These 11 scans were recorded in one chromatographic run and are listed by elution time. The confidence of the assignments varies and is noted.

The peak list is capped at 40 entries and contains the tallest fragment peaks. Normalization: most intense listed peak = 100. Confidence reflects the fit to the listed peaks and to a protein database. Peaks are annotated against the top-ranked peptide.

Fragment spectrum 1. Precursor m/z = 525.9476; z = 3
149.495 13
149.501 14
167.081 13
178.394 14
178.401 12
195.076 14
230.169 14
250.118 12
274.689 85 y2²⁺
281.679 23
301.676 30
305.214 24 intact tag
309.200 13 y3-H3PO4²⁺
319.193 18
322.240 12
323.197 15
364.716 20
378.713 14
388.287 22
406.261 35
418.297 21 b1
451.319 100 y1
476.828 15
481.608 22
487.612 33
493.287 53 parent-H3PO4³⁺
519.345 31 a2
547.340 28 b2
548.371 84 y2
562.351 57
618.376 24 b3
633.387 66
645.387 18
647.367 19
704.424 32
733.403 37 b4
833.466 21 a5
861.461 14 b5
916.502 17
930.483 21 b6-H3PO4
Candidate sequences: {"[TMTpro]-LEADQS[Phospho]PK[TMTpro]": "99%"}
Bonds covered: 7 of 7
Protein's organism: Homo sapiens
Neutral mass: 1574.821 Da
Residues whose order the peaks leave open: none

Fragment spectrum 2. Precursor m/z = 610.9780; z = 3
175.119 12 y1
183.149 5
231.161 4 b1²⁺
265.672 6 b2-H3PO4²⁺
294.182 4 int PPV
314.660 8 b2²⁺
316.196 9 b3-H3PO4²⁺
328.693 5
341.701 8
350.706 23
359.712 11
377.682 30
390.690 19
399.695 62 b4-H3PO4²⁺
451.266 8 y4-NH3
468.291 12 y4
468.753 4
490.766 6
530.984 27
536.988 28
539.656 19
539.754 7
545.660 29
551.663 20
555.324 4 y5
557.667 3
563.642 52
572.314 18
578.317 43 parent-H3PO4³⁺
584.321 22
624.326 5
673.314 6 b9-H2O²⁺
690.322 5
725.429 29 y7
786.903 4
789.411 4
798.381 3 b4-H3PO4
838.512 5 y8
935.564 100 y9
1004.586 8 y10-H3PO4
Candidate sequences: {"[TMTpro]-RS[Phospho]TS[Phospho]PIIGSPPVR": "95%"}
Bonds covered: 8 of 12
Protein's organism: Homo sapiens
Neutral mass: 1829.912 Da
Residues whose order the peaks leave open: T3-S4, I7-G8, P10-V12

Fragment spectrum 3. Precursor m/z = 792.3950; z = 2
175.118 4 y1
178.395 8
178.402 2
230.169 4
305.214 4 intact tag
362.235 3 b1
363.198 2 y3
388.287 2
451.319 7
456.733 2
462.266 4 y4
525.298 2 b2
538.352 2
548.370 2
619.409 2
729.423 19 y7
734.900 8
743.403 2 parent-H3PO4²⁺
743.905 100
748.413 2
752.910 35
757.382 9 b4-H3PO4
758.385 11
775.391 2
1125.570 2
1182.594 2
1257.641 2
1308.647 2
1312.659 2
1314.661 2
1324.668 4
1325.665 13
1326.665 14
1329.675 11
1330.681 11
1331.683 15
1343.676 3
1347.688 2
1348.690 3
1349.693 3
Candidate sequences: {"[TMTpro]-GYYS[Phospho]PGIVSTR": "90%"}
Bonds covered: 6 of 10
Protein's organism: Homo sapiens
Neutral mass: 1582.775 Da
Residues whose order the peaks leave open: Y3-S4, P5-I7, S9-T10

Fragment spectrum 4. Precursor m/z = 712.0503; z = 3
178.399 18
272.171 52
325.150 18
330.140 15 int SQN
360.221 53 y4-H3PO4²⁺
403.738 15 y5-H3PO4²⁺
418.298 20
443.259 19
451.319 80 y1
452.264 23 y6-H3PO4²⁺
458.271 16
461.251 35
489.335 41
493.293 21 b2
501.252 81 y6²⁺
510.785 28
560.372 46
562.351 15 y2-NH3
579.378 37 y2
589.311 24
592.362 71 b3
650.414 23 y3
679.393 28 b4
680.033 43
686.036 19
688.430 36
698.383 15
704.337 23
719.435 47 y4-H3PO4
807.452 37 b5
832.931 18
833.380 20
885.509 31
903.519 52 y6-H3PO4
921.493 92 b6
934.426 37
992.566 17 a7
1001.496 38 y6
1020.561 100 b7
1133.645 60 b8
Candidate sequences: {"[TMTpro]-TSVSQNVIPSS[Phospho]AQK[TMTpro]": "95%", "[TMTpro]-TSVSQNVIPS[Phospho]SAQK[TMTpro]": "5%"}
The fragments leave the site open.
Bonds covered: 10 of 13
Protein's organism: Homo sapiens
Neutral mass: 2133.129 Da
Residues whose order the peaks leave open: T1-S2, P9-S11

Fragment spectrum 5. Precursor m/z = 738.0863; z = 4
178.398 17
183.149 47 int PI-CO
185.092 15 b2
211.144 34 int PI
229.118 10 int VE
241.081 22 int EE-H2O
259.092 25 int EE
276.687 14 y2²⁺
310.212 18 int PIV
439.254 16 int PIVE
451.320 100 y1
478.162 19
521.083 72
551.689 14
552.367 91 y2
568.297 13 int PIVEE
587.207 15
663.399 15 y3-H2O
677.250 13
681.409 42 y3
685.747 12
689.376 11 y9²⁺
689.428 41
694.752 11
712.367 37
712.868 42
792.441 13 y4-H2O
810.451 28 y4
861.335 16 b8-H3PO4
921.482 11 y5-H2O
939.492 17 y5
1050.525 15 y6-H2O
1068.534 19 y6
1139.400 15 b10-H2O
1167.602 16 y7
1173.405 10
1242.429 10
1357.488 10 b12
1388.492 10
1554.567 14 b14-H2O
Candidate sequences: {"[Acetyl]-AAPEEHDS[Phospho]PTEASQPIVEEEETK[TMTpro]": "98%"}
Bonds covered: 10 of 22
Protein's organism: Homo sapiens
Neutral mass: 2948.316 Da
Residues whose order the peaks leave open: A1-A2, P3-A12, S13-Q14, P15-I16

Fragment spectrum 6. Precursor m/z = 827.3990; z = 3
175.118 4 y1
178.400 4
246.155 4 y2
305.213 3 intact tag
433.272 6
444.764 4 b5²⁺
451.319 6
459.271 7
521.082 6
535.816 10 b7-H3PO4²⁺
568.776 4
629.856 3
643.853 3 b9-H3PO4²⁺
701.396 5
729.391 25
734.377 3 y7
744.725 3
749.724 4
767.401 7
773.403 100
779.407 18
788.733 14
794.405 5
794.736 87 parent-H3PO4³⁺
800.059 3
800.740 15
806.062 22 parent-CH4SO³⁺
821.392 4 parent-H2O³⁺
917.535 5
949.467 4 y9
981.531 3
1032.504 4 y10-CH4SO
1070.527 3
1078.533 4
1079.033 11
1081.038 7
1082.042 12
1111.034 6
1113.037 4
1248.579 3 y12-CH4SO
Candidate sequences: {"[TMTpro]-LENARLS[Phospho]SEM[Oxidation]NTSTVNSAR": "85%", "[TMTpro]-LENARLSS[Phospho]EM[Oxidation]NTSTVNSAR": "5%"}
The fragments leave the site open.
Bonds covered: 5 of 18
Protein's organism: Homo sapiens
Neutral mass: 2479.175 Da
Residues whose order the peaks leave open: L1-R5, L6-M10, N11-T12, S13-S17

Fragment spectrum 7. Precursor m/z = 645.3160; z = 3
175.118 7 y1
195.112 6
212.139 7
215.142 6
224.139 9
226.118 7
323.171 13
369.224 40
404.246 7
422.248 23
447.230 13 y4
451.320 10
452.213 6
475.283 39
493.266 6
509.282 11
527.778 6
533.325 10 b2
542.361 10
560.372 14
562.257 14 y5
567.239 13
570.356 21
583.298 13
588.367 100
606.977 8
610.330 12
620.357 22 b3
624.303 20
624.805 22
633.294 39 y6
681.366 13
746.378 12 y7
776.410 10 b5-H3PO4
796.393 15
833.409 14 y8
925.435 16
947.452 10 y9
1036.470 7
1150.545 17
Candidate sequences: {"[TMTpro]-DISS[Phospho]SLNSLADSNAR": "45%", "[TMTpro]-DISSS[Phospho]LNSLADSNAR": "40%"}
The fragments leave the site open.
Protein's organism: Homo sapiens
Neutral mass: 1932.926 Da

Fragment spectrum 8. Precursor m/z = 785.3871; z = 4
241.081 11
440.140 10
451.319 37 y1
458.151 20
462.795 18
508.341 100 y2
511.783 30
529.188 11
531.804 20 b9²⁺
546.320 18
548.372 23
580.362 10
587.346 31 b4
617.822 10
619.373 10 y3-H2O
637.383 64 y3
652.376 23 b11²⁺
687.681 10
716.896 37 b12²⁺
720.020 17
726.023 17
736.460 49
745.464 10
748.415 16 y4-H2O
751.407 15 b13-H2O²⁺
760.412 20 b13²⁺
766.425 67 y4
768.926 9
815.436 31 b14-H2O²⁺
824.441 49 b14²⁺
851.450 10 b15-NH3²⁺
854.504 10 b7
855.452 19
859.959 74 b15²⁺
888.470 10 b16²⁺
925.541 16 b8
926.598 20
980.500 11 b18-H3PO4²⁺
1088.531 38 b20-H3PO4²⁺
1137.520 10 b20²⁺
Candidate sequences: {"[TMTpro]-GPGAPGLAHLQESQAGS[Phospho]DTDVEEGK[TMTpro]": "65%", "[TMTpro]-GPGAPGLAHLQESQAGSDT[Phospho]DVEEGK[TMTpro]": "35%"}
The fragments leave the site open.
Protein's organism: Homo sapiens
Neutral mass: 3137.519 Da

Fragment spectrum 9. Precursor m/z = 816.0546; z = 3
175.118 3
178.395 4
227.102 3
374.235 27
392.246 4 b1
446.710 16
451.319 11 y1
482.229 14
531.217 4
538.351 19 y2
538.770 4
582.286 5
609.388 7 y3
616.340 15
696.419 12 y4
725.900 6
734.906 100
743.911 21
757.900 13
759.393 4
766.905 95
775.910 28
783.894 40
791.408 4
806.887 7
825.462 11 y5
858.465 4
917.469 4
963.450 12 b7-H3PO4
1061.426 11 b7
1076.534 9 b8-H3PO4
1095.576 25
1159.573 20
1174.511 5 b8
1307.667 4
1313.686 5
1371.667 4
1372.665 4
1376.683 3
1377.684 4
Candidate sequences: {"[TMTpro]-SVS[Phospho]C[Carbamidomethyl]DGALSSC[Carbamidomethyl]IESASK[TMTpro]": "65%", "[TMTpro]-S[Phospho]VSC[Carbamidomethyl]DGALSSC[Carbamidomethyl]IESASK[TMTpro]": "30%"}
The fragments leave the site open.
Protein's organism: Homo sapiens
Neutral mass: 2445.142 Da

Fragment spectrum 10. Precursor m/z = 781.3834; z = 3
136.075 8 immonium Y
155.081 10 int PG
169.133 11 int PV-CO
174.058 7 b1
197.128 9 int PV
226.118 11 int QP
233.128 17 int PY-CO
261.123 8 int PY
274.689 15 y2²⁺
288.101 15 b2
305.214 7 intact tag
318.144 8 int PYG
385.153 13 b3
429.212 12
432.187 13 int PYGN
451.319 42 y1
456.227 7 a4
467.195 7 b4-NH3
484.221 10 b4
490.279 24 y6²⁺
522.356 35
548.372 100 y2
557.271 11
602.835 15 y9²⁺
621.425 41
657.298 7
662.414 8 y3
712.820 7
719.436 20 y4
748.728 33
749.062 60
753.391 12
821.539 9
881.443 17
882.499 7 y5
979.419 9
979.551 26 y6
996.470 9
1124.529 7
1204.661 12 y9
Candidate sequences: {"[Acetyl]-MNPVYS[Phospho]PVQPGAPYGNPK[TMTpro]": "90%"}
Bonds covered: 11 of 17
Protein's organism: Homo sapiens
Neutral mass: 2341.128 Da
Residues whose order the peaks leave open: Y5-Q9, P10-A12

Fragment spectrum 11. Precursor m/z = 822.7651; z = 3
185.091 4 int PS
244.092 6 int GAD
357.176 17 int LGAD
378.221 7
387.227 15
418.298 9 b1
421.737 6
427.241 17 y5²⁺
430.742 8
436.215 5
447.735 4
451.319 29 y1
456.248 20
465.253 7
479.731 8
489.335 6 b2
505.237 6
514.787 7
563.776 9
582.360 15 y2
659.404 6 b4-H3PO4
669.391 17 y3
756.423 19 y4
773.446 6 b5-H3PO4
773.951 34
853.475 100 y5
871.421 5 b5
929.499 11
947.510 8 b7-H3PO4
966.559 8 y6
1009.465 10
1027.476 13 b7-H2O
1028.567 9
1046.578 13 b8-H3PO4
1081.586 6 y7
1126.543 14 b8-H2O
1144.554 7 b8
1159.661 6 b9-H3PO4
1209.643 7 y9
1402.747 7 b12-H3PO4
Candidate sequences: {"[TMTpro]-LAS[Phospho]TNSSVLGADLPSSMK[TMTpro]": "75%", "[TMTpro]-LAST[Phospho]NSSVLGADLPSSMK[TMTpro]": "25%"}
The fragments leave the site open.
Protein's organism: Homo sapiens
Neutral mass: 2465.273 Da

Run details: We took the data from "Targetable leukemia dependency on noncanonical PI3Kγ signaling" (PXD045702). This sample is of Homo sapiens origin. Sample details: extract: phosphopeptide enrichment (Fe-NTA). Protein digestion was performed with trypsin. Acquisition details: instrument Orbitrap Fusion Lumos, fragmentation HCD.